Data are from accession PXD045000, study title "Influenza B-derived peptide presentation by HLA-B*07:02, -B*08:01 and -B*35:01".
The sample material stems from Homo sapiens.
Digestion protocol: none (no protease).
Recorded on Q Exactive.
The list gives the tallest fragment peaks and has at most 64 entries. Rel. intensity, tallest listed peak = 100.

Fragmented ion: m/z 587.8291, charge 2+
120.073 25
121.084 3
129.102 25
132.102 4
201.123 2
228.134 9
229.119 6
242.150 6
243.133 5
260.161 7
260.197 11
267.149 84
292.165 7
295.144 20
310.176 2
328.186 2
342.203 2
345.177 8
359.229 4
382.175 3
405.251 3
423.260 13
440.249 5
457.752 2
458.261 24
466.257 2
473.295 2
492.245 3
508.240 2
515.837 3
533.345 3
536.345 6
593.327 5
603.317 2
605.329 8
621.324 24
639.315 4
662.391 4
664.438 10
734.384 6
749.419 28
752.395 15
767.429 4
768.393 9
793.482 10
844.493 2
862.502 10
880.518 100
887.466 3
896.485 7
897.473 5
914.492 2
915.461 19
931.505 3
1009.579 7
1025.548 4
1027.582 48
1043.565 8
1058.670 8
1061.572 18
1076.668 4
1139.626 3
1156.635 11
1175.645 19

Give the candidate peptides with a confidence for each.
1. FFSEKIYKL, 99%

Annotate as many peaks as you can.
y7	880.518
a2	267.149
y8	1027.582
int SEKI	458.261
b2	295.144
b7	915.461
b6	752.395
y3	423.260
y2	260.197
y5	664.438
y7-H2O	862.502
y6	793.482
b8	1043.565
int SEK	345.177
int YK	292.165
y4-NH3 2+	260.161
y8-H2O	1009.579
y4	536.345
b6-H2O	734.384
b5	639.315
y1	132.102
b8-H2O	1025.548
y3-H2O	405.251
int KIYK	533.345
a7	887.466
int FSEK	492.245
b3	382.175

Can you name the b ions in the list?
b2, b3, b5, b6, b7 and b8.

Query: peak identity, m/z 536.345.
The annotation at m/z 536.345 is y4, which stands for the last 4 residues (IYKL), charge 1+.

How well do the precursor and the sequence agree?
Since the calculated m/z is 587.8290, the error works out to +0.2 ppm.

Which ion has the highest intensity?
The signal at m/z 880.518 corresponds to y7, namely the last 7 residues (SEKIYKL), charge 1+.